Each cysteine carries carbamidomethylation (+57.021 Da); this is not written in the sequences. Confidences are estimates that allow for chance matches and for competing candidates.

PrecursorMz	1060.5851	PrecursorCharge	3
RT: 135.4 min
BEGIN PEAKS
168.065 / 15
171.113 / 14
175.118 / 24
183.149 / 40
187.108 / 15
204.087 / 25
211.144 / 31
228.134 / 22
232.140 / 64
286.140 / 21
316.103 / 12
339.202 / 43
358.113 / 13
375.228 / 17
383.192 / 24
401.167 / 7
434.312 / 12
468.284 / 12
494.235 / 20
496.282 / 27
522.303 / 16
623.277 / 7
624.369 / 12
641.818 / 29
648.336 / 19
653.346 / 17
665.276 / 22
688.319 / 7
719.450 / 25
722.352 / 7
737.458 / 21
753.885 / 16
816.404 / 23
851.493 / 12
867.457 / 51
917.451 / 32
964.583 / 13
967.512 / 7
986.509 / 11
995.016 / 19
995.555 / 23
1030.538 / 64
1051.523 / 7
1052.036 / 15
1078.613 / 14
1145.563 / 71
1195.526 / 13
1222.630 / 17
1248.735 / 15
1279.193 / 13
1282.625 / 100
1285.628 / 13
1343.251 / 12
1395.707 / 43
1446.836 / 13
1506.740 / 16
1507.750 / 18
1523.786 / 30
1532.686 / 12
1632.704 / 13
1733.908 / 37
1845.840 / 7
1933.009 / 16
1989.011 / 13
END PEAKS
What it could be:
  IGDPIKINLNLGPTPIQIHDLTYMFLSR (99%)
Modified residues: none
Elemental formula: C146H235N37O40S
Precursor error: +3.8 ppm
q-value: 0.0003
Measured neutral mass: 3178.733 Da
Residues whose order the peaks leave open: I1-G2, P13-T14, P15-I16, L26-S27
Peak annotations:
BEGIN PEAKS
168.065 / 15 ?
171.113 / 14 b2
175.118 / 24 y1
183.149 / 40 internal PI-28
187.108 / 15 ?
204.087 / 25 ?
211.144 / 31 internal PI
228.134 / 22 internal IN
232.140 / 64 ?
286.140 / 21 b3
316.103 / 12 ?
339.202 / 43 internal PIQ
358.113 / 13 ?
375.228 / 17 y3
383.192 / 24 b4
401.167 / 7 ?
434.312 / 12 ?
468.284 / 12 a5
494.235 / 20 internal QIHD
496.282 / 27 b5
522.303 / 16 y4
623.277 / 7 ?
624.369 / 12 b6
641.818 / 29 y10(2+)
648.336 / 19 ?
653.346 / 17 y5
665.276 / 22 ?
688.319 / 7 ?
719.450 / 25 b7-18
722.352 / 7 ?
737.458 / 21 b7
753.885 / 16 y12-17(2+)
816.404 / 23 y6
851.493 / 12 b8
867.457 / 51 y14(2+)
917.451 / 32 y7
964.583 / 13 b9
967.512 / 7 ?
986.509 / 11 y17-17(2+)
995.016 / 19 y17(2+)
995.555 / 23 ?
1030.538 / 64 y8
1051.523 / 7 ?
1052.036 / 15 ?
1078.613 / 14 b10
1145.563 / 71 y9
1195.526 / 13 ?
1222.630 / 17 ?
1248.735 / 15 b12
1279.193 / 13 ?
1282.625 / 100 y10
1285.628 / 13 ?
1343.251 / 12 ?
1395.707 / 43 y11
1446.836 / 13 b14
1506.740 / 16 y12-17
1507.750 / 18 y12-17+i
1523.786 / 30 y12
1532.686 / 12 ?
1632.704 / 13 ?
1733.908 / 37 y14
1845.840 / 7 ?
1933.009 / 16 ?
1989.011 / 13 y17
END PEAKS

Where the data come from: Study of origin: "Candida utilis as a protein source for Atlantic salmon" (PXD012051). Organism: Salmo salar. Recorded for this sample: material: blood plasma. The proteins underwent trypsin digestion. Spectra from Q Exactive.